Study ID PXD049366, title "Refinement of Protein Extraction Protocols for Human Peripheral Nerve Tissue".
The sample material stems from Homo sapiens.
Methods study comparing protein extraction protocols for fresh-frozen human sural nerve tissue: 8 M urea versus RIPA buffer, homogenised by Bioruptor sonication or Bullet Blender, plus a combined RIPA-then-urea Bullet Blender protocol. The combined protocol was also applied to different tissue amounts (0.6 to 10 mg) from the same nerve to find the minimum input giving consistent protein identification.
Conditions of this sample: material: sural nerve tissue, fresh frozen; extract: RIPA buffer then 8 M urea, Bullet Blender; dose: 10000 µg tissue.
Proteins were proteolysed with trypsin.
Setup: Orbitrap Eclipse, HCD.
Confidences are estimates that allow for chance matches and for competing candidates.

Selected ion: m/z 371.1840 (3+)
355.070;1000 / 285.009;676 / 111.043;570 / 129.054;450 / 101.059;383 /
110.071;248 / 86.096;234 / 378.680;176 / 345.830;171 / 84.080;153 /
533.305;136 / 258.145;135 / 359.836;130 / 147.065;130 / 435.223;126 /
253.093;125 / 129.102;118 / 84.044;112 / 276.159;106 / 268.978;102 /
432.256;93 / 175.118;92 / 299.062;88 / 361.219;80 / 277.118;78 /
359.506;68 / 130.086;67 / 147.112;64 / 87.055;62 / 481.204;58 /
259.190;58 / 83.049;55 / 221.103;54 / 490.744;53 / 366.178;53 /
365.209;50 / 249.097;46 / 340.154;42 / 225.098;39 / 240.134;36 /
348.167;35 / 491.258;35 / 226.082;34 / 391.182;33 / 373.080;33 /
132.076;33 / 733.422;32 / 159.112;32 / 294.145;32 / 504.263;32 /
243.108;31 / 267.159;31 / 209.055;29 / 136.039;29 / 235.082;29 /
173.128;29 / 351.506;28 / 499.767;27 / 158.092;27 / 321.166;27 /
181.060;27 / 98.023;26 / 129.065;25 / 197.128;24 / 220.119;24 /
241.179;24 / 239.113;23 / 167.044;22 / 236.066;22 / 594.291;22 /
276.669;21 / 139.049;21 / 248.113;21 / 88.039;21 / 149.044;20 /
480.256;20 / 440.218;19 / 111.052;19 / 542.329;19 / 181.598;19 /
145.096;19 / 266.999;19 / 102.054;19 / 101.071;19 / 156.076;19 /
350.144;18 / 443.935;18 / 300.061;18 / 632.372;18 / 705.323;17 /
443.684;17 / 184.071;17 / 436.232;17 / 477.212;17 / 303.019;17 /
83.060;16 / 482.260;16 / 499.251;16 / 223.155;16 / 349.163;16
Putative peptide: NQIDHIDEK (0.99)
Modifications: none; Intensity explained: 24%; Cleavages seen: 8 of 8; Source protein: Lumican (LUM, P51884); Position in protein: 76-84; Species: Homo sapiens; Measured neutral mass: 1110.530 Da; Peptide ends: one end was not made by the enzyme; Order not shown by the fragments: none
Fragment matches: Imm-H at 110.071, Imm-L/I at 86.096, y6++ at 378.680, Imm-K-NH3 at 84.080, y2-H2O+ at 258.145, y7++ at 435.223, y1-H2O+ at 129.102, Imm-E-H2O at 84.044, y2+ at 276.159, y1-NH3+ at 130.086, y1+ at 147.112, a1+ at 87.055, b2-H2O+ at 225.098, b2-NH3+ at 226.082, y3+ at 391.182, y4+ at 504.263, b2+ at 243.108, y5++ at 321.166, Imm-D at 88.039, Imm-E at 102.054, Imm-Q at 101.071, y8++ at 499.251